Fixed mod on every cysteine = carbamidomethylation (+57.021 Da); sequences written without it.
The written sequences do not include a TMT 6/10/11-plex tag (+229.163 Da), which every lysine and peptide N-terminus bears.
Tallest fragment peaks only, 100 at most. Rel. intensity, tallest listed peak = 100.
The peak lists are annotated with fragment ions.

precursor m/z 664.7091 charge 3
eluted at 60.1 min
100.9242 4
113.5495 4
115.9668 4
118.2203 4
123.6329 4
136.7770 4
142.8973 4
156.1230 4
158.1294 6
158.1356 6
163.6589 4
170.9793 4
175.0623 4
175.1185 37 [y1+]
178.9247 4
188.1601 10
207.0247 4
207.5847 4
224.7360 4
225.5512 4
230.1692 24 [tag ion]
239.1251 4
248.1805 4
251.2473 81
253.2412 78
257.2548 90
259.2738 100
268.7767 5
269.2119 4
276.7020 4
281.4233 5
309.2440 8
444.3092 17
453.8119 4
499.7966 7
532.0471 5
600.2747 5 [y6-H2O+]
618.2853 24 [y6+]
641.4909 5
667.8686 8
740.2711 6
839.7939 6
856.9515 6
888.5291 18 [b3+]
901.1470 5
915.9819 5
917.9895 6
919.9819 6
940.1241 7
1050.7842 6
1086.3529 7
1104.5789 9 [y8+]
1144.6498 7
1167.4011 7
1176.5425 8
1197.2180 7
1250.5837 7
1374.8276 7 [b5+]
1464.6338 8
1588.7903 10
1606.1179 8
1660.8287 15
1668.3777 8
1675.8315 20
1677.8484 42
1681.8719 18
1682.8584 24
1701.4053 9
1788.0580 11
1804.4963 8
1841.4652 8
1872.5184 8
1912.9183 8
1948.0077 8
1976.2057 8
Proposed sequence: KWDKEPSSGDR
Est. probability: 0.90
Not ruled out: nothing close
Mods: only the fixed ones | Backbone bonds with an ion: 3 of 10 | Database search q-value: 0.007 | From protein: Elongation factor 2 (MGAL_10B026869, A0A8B6EYD8) | Residues: 261-271 | Organism: Mytilus galloprovincialis | Observed mass: 1991.105 Da

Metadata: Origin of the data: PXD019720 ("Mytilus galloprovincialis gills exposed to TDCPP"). Derived from Mytilus galloprovincialis. Experimental condition: run type: fraction series; material: gills; mixed conditions: control, solvent control (acetone) and TDCPP 10 µg/L at 7 and 28 days; extract: high pH reversed-phase peptide fraction; fraction: fraction 6. Digestion protease: trypsin. The mass spectrometer used for acquisition was LTQ Orbitrap Elite.